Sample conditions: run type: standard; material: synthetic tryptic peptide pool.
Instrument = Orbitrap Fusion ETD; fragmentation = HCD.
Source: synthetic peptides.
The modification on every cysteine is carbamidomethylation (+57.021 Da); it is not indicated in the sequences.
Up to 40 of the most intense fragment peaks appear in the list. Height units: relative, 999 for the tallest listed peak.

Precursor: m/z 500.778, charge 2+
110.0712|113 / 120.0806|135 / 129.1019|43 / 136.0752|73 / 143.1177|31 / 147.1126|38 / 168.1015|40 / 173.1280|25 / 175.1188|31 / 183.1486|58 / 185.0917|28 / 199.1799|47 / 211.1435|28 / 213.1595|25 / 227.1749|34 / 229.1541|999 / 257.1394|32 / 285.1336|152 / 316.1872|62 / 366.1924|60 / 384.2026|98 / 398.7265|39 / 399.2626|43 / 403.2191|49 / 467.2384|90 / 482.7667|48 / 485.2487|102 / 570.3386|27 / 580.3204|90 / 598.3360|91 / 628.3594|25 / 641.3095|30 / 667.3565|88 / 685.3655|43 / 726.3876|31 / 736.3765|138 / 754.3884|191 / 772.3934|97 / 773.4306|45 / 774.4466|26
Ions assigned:
mz,ion
229.1541,y2 +PL
316.1872,y3 +S
403.2191,y4 +S
285.1336,b2 +HF
384.2026,b3 +V
485.2487,b4 +T
598.3360,b5 +I
685.3655,b6 +S
772.3934,b7 +S
211.1435,y2-H2O
366.1924,b3-H2O
467.2384,b4-H2O
580.3204,b5-H2O
667.3565,b6-H2O
754.3884,b7-H2O
257.1394,a2
570.3386,a5
185.0917,internal SP
110.0712,imm(H)
120.0806,imm(F)
Peptide call: HFVTISSPL (prob. 99%)
Mods: none | Calculated mass: 999.5389 Da | Specificity: one end was not made by the enzyme